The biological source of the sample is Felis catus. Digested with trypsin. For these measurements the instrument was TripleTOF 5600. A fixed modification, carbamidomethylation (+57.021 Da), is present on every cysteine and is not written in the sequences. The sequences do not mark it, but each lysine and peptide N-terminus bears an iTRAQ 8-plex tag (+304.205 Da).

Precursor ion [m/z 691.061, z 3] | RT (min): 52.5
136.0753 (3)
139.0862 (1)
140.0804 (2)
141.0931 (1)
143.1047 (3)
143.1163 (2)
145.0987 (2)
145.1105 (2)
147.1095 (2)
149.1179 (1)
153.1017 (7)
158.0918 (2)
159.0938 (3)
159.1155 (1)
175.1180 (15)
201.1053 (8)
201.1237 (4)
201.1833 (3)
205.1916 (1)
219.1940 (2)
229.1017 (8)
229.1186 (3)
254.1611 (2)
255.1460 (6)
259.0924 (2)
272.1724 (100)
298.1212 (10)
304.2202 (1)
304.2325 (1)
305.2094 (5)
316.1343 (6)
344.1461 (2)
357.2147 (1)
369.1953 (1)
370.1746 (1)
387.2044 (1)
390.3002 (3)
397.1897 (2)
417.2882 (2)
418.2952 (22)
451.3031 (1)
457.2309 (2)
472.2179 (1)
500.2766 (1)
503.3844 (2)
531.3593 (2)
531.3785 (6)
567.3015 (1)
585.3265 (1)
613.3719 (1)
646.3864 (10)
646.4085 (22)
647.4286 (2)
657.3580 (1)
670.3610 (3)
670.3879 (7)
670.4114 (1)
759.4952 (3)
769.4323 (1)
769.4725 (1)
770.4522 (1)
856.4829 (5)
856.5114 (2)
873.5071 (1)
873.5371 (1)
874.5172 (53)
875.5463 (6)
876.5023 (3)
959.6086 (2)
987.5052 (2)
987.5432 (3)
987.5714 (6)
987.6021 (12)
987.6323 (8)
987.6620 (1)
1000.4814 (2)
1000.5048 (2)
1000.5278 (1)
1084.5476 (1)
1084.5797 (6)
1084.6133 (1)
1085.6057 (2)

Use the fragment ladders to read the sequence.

For the precursor at m/z 691.061 in charge state 3+, the neutral mass is 2070.161 Da.

y-ion ladder, read starting at the C-terminus, from H2O plus a proton (19.018):
y1 175.1180: +156.1002 = R
y2 272.1724: +97.0544 = P
y3 387.2044: +115.0320 = D
y4 500.2766: +113.0722 = L/I
y5 613.3719: +113.0953 = L/I
y6 670.3879: +57.0160 = G
y(n) 856.4829: +186.0950 = a gap that fits W, or S + V (order open)
y(n) 987.5432: +131.0603 = M
y(n) 1084.5797: +97.0365 = P
Last y ion to whole peptide (MH+): 986.59 = a gap that this step does not resolve

b ions in order from the N-terminus, measured from a proton (1.007):
b1 418.2952: +417.2879 = L/I with the terminal +304.21
b2 531.3785: +113.0833 = L/I
b3 646.4085: +115.0300 = D
b4 759.4952: +113.0867 = L/I
b5 874.5172: +115.0220 = D
b6 987.6021: +113.0849 = L/I

Reading, N- to C-terminus: LLDLDLPM{186.0950}GLLDPR (unresolved stretches are given as masses). Leu and Ile weigh the same, so both are written L.

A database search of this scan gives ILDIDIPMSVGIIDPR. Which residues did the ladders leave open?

The gap of 186.0950 is SV, calculated 186.100.
The whole peptide comes to 2070.170 Da, against 2070.161 measured.

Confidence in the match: 99%
Peaks accounted for: 158.0918 y(1)-NH3 | 175.1180 y(1) | 201.1053 internal-PM-CO | 201.1237 internal-LD-CO | 229.1017 internal-PM | 229.1186 internal-LD | 254.1611 y(2)-H2O | 255.1460 y(2)-NH3 | 272.1724 y(2) | 298.1212 internal-PMS-H2O | 316.1343 internal-PMS | 344.1461 internal-DID | 357.2147 internal-SVGI | 369.1953 y(3)-H2O | 370.1746 y(3)-NH3 | 387.2044 y(3) | 390.3002 a(1) | 418.2952 b(1) | 457.2309 internal-LDID | 500.2766 y(4) | 503.3844 a(2) | 531.3785 b(2) | 613.3719 y(5) | 646.4085 b(3) | 670.3879 y(6) | 759.4952 b(4) | 856.4829 y(8) | 856.5114 b(5)-H2O | 874.5172 b(5) | 959.6086 a(6) | 987.5432 y(9) | 987.6021 b(6) | 1084.5797 y(10)